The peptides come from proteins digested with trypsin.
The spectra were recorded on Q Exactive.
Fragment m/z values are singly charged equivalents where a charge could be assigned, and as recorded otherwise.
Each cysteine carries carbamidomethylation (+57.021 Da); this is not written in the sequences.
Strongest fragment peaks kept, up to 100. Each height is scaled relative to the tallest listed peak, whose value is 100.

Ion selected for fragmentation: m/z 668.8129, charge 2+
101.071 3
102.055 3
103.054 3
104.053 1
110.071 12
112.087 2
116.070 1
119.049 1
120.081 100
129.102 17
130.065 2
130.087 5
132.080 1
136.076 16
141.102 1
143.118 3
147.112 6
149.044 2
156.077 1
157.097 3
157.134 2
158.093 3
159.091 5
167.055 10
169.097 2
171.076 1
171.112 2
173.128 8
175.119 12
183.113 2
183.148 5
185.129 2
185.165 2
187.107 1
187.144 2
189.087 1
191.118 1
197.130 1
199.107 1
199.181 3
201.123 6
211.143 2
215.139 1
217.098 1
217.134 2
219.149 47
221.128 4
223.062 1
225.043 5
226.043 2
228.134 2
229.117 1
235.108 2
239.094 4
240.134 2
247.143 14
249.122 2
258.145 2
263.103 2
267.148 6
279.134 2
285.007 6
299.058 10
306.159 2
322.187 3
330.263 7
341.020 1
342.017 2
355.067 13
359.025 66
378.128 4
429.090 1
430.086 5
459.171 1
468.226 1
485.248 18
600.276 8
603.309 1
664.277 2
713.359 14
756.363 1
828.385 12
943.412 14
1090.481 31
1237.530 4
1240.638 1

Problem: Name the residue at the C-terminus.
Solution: Residue: arginine (R).

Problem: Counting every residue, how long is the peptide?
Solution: It has 10 residues.

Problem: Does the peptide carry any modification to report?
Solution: Nope.

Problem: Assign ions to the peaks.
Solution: 175.12 y1; 322.19 y2; 485.25 y3; 600.28 y4; 713.36 y5; 828.39 y6; 943.41 y7; 1090.48 y8; 247.14 b2; 158.09 y1-NH3; 468.23 y3-NH3; 219.15 a2; 201.12 internal DI-CO; 229.12 internal DI; 235.11 internal FD-CO; 263.10 internal FD; 378.13 internal FDD; 459.17 internal DDID; 112.09 R-NH3 immonium; 120.08 F immonium; 136.08 Y immonium

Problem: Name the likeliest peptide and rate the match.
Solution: VFFDDIDYFR
Assignment confidence: almost certain

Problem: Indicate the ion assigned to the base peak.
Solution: m/z 120.081, ion F immonium, the immonium ion of phenylalanine.

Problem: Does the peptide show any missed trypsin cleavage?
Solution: No.